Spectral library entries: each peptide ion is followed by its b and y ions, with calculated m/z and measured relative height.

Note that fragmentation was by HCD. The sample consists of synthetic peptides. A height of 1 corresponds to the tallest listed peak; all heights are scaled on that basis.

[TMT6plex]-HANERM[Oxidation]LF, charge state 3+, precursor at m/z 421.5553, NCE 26
	166.086 / 0.88 <y1>
	184.118 / 0.23 <b1²⁺>
	219.637 / 0.10 <b2²⁺>
	276.658 / 0.31 <b3²⁺>
	279.170 / 0.04 <y2>
	341.180 / 0.09 <b4²⁺>
	367.229 / 0.85 <b1>
	419.230 / 0.49 <b5²⁺>
	438.266 / 0.17 <b2>
	492.748 / 1.00 <b6²⁺>
	549.290 / 1.00 <b7²⁺>
	552.309 / 0.07 <b3>
	582.307 / 0.15 <y4>
	681.352 / 0.04 <b4>
	711.349 / 0.24 <y5>
	825.392 / 0.18 <y6>
	896.429 / 0.05 <y7>

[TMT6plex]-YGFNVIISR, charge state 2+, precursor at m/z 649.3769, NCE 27
	175.119 / 1.00 <y1>
	262.151 / 0.20 <y2>
	375.235 / 0.10 <y3>
	393.234 / 0.67 <b1>
	450.255 / 0.19 <b2>
	488.319 / 0.06 <y4>
	587.388 / 0.09 <y5>
	701.430 / 0.09 <y6>
	711.366 / 0.42 <b4>
	810.435 / 0.74 <b5>
	848.499 / 0.10 <y7>
	905.520 / 0.54 <y8>
	923.519 / 0.72 <b6>
	1036.603 / 0.29 <b7>
	1123.635 / 0.29 <b8>

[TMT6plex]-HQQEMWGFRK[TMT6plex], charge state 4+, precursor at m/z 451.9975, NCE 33
	184.118 / 0.21 <b1²⁺>
	248.147 / 0.31 <b2²⁺>
	266.692 / 0.01 <y2²⁺>
	312.177 / 0.25 <b3²⁺>
	367.229 / 1.00 <b1>
	368.737 / 0.46 <y4²⁺>
	376.276 / 0.15 <y1>
	376.698 / 0.27 <b4²⁺>
	442.218 / 0.04 <b5²⁺>
	461.777 / 0.78 <y5²⁺>
	477.238 / 0.01 <b9³⁺>
	495.288 / 0.28 <b2>
	527.297 / 0.89 <y6²⁺>
	563.769 / 0.05 <b7²⁺>
	591.818 / 0.99 <y7²⁺>
	623.346 / 0.03 <b3>
	655.847 / 0.48 <y8²⁺>
	719.877 / 0.07 <y9²⁺>
	752.389 / 0.05 <b4>
	883.429 / 0.02 <b5>

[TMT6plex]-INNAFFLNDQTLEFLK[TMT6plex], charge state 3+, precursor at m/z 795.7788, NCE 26
	376.276 / 1.00 <y1>
	489.360 / 0.70 <y2>
	636.428 / 0.94 <y3>
	642.377 / 0.23 <b4>
	765.471 / 0.99 <y4>
	789.446 / 0.81 <b5>
	878.555 / 0.34 <y5>
	936.514 / 0.60 <b6>
	979.603 / 0.21 <y6>
	1049.598 / 0.43 <b7>
	1163.641 / 0.20 <b8>
	1278.668 / 0.19 <b9>
	1406.727 / 0.12 <b10>